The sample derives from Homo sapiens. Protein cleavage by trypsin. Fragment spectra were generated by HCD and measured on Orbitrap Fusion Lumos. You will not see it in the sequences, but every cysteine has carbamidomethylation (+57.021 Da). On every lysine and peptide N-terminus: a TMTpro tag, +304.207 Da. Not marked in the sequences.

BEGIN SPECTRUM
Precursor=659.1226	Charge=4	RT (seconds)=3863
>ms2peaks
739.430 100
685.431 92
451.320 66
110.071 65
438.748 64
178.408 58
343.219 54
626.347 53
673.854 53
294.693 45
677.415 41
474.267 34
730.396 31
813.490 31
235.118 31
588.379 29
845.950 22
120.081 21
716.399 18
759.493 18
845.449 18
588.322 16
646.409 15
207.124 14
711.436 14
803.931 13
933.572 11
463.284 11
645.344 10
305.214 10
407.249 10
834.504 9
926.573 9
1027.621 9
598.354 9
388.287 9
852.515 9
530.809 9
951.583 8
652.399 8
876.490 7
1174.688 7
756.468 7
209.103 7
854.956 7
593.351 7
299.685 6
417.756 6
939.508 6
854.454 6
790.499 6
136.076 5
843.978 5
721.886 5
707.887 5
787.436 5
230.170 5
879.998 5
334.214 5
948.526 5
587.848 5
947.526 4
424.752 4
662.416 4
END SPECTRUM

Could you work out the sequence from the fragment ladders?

Given a precursor m/z of 659.1226 and a charge of 4+, the neutral mass equals 2632.461 Da.

Take water plus a proton (19.018) as the start and read the y series from the C-terminus:
y1 451.320: +432.302 = K(+304.21)
y2 588.379: +137.059 = H
y3 685.431: +97.052 = P
y4 756.468: +71.037 = A
y5 813.490: +57.022 = G
y6 926.573: +113.083 = L/I
y7 1027.621: +101.048 = T
y8 1174.688: +147.067 = F
What is left from the last y ion to MH+: 1458.78 = an open gap

b series, N-terminal end first, starting from the mass of a proton (1.007):
b2 463.284: +462.277 = a gap that fits A + S, or G + T, after taking off the terminal +304.21 (order open)
b3 626.347: +163.063 = Y
b4 739.430: +113.083 = L/I
b5 876.490: +137.060 = H
b6 947.526: +71.036 = A

Given the precursor mass, the b ion at 947.526 and the y ion at 1174.688 break bonds that are 512.26 apart: an open gap

That gives [462.277 Da]YLHA[512.26 Da]FTLGAPHK; these steps do not settle the rest. I and L are not distinguished.

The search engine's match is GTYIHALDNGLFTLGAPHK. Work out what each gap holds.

- [+304.2071]-GT: calculated 462.276, observed 462.277
- LDNGL: calculated 512.259, observed 512.26
Its calculated mass is 2632.462 Da, and the precursor gives 2632.461.

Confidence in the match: 0.99
Ion assignments:
- 451.320: y(1)
- 588.379: y(2)
- 294.693: y(2)^2
- 685.431: y(3)
- 343.219: y(3)^2
- 756.468: y(4)
- 813.490: y(5)
- 407.249: y(5)^2
- 926.573: y(6)
- 1027.621: y(7)
- 1174.688: y(8)
- 587.848: y(8)^2
- 787.436: y(12)^2
- 843.978: y(13)^2
- 463.284: b(2)
- 626.347: b(3)
- 739.430: b(4)
- 876.490: b(5)
- 438.748: b(5)^2
- 947.526: b(6)
- 474.267: b(6)^2
- 530.809: b(7)^2
- 588.322: b(8)^2
- 645.344: b(9)^2
- 673.854: b(10)^2
- 730.396: b(11)^2
- 803.931: b(12)^2
- 854.454: b(13)^2
- 939.508: b(15)^2
- 721.886: b(11)-NH3^2
- 845.449: b(13)-H2O^2
- 598.354: a(3)
- 711.436: a(4)
- 207.124: PH-CO internal
- 209.103: HA internal
- 235.118: PH internal
- 110.071: imm. H
- 120.081: imm. F
- 136.076: imm. Y
- 305.214: tag ion
- 845.950: b(13)-H2O^2+i
- 854.956: b(13)^2+i
- 948.526: b(6)+i